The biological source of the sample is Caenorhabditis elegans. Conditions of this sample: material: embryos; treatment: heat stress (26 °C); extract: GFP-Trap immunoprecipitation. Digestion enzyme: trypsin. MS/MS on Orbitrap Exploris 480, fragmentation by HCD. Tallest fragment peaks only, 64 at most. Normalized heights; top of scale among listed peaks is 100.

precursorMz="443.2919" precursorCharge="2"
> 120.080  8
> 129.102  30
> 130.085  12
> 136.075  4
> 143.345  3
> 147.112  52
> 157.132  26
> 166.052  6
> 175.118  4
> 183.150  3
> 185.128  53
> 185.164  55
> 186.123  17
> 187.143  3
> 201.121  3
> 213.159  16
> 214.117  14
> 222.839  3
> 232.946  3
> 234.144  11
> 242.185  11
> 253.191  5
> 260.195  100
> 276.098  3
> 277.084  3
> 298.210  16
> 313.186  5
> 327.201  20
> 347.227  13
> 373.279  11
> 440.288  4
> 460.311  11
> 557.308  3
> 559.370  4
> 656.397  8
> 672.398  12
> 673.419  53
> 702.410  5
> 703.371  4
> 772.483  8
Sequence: LVNVLLSK
P(correct): 99%
Chemical formula: C41H76N10O11 | Error: -0.3 ppm | Matched intensity: 53% | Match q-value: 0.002 | Residues the ladder does not order: none
Fragment annotation:
- 129.102: y1-H2O
- 130.085: y1-NH3
- 147.112: y1
- 185.164: a2
- 186.123: VN-CO internal
- 201.121: LS internal
- 213.159: b2
- 214.117: VN internal
- 234.144: y2
- 313.186: VNV internal
- 327.201: b3
- 347.227: y3
- 440.288: NVLL internal
- 460.311: y4
- 656.397: y6-NH3
- 673.419: y6
- 772.483: y7